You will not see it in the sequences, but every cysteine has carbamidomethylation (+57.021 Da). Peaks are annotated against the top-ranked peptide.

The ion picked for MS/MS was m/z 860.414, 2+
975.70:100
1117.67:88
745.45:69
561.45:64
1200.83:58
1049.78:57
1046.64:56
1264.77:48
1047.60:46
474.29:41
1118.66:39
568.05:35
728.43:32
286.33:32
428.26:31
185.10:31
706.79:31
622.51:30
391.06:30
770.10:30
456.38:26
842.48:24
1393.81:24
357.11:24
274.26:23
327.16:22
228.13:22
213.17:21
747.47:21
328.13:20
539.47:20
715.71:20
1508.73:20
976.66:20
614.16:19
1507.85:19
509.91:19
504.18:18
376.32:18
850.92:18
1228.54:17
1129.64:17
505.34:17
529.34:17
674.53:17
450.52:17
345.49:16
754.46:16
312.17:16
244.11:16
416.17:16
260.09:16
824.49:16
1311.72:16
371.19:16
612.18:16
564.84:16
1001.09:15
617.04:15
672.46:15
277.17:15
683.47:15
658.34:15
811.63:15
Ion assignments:
ion	m/z
y2 +VR	274.26
y3 +A	345.49
y4 +E	474.29
y5 +S	561.45
y9	975.70
y10 +A	1046.64
y11 +A	1117.67
y12 +M[Oxidation]	1264.77
y13 +E	1393.81
y14 +N	1507.85
y14²⁺	754.46
b2 +VL	213.17
b3 +N	327.16
b4 +E	456.38
b7-NH3	728.43
b12-H2O	1228.54
a2	185.10
y6 or b6	674.53
y7 or b7	745.45
b8-H2O or y8-H2O	842.48
y9 isotope	976.66
y10 isotope	1047.60
y11 isotope	1118.66
y14 isotope	1508.73
Peptide candidates: {"VLNEM[Oxidation]AADDALSEAVR": "99%"}
Formula: C70H118N20O28S
Bonds covered: 10 of 15
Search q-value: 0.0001
Neutral mass: 1718.813 Da

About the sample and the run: Peptides were produced with trypsin as the protease. Fragmentation type: HCD. Fragment masses are of low resolution, good to about 0.5 m/z.